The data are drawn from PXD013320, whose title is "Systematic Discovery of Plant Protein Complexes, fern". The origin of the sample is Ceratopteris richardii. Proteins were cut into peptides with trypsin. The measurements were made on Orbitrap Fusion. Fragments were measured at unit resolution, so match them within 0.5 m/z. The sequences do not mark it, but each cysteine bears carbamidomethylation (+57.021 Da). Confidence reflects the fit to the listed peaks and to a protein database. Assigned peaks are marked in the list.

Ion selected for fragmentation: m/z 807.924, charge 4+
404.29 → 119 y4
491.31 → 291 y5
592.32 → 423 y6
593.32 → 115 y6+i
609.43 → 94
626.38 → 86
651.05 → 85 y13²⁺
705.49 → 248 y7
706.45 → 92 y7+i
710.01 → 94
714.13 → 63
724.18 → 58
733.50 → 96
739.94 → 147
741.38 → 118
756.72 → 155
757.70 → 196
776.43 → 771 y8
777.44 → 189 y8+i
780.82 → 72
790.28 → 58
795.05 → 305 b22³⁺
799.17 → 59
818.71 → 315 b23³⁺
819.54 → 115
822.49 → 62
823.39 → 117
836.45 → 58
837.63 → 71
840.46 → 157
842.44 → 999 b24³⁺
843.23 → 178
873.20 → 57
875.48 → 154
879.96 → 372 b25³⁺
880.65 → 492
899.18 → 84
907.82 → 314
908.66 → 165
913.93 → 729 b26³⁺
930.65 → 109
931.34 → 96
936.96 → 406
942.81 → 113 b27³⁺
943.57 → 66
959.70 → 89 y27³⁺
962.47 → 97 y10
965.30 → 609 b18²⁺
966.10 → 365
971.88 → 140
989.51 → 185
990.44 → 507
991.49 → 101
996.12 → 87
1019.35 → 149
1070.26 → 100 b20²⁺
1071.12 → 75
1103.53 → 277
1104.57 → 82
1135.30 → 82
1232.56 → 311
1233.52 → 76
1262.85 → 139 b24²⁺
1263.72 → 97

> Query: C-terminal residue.
R (arginine).

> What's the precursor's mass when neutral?
The value is 3227.667 Da, the product of (m/z − 1.00728) and 4.

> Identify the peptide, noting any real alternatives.
LAAPM(+15.99)DTINVHLHEGSILPLQDAALTSSAAR
Estimated confidence: 98%
Alternatives: none found

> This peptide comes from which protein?
alpha-glucosidase (KP509_08G047500, A0A8T2U6J1), residues 719 to 749.

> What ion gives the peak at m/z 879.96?
Assignment for m/z 879.96: b25³⁺, i.e. the first 25 residues (LAAPMDTINVHLHEGSILPLQDAAL), charge 3+.